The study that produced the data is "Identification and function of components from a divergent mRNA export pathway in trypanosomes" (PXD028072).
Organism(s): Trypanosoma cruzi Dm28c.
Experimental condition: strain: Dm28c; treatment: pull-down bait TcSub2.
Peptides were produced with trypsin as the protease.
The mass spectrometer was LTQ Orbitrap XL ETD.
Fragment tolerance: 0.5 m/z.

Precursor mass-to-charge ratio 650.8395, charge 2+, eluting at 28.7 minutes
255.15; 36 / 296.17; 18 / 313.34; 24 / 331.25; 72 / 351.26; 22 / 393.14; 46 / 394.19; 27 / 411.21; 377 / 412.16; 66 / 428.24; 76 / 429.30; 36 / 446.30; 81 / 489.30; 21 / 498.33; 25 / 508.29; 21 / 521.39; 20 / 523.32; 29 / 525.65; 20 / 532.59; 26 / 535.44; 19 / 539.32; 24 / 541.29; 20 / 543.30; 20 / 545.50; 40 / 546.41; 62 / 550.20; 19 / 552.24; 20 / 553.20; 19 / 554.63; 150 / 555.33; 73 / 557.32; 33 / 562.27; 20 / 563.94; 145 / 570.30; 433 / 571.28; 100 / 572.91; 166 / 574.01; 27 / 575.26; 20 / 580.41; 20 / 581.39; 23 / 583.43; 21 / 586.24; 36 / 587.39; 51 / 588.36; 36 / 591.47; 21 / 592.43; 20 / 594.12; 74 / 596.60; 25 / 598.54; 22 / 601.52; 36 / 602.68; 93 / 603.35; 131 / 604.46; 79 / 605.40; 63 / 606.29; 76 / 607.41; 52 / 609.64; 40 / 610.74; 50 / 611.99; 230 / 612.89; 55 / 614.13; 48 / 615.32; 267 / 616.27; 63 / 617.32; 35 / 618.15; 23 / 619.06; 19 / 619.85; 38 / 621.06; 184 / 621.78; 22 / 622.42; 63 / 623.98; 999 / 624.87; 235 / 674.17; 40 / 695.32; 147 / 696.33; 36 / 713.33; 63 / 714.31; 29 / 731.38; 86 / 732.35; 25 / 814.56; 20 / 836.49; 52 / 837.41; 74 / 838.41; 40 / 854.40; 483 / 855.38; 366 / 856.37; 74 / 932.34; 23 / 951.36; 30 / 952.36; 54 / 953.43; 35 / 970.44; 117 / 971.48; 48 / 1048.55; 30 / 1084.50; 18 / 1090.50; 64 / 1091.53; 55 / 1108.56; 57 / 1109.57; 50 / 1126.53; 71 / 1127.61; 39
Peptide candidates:
- RNALDLGDDRR, very high, 99%
Modified residues: none
Mass error: +0.1 ppm
Explained intensity: 20%
Precursor neutral mass: 1299.664 Da
Annotation: y2 = 331.25, y3 = 446.30, y4-H2O = 543.30, b5-H2O = 552.24, b10(2+) or y10-H2O(2+) = 563.94, b5 = 570.30, b5 isotope = 571.28, y10(2+) = 572.91, y6-H2O = 713.33, y6 = 731.38, y6 isotope = 732.35, b8-H2O = 837.41, b9-H2O = 952.36, b9 = 970.44, b9 isotope = 971.48, b10-H2O = 1108.56